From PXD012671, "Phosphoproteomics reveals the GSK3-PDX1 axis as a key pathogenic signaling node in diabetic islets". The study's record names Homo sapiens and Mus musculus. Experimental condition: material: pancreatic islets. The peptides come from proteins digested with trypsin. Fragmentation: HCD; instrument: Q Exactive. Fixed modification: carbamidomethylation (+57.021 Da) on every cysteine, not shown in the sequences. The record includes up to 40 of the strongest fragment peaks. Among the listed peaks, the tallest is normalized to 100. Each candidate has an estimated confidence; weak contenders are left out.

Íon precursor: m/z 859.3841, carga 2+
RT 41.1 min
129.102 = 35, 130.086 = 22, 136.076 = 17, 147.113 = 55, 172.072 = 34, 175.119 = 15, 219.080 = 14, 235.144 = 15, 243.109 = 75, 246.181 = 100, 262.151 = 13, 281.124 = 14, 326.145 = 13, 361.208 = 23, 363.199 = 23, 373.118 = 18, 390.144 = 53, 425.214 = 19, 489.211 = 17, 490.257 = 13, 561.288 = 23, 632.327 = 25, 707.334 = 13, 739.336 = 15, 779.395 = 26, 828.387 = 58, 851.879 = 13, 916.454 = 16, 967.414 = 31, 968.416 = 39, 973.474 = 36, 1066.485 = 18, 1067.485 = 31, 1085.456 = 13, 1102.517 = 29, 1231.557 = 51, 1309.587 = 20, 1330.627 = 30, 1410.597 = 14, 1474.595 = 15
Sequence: VYM(+15.99)NQVCDDTITSR
How sure: 90%
Formula: C69H112N20O27S2
Monoisotopic mass: 1716.7447 Da
Share of listed intensity explained: 12%
Cleavages seen: 5 of 13
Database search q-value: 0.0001
From protein: Armadillo repeat-containing X-linked protein 3 (ARMCX3, Q9UH62)
Measured neutral mass: 1716.754 Da
Order taken from the database: V1-Q5, C7-I11
Explained peaks: 967.41 -> y8, 363.20 -> y3, 1066.49 -> y9, 136.08 -> Imm-Y, 235.14 -> a2, 175.12 -> y1, 262.15 -> y2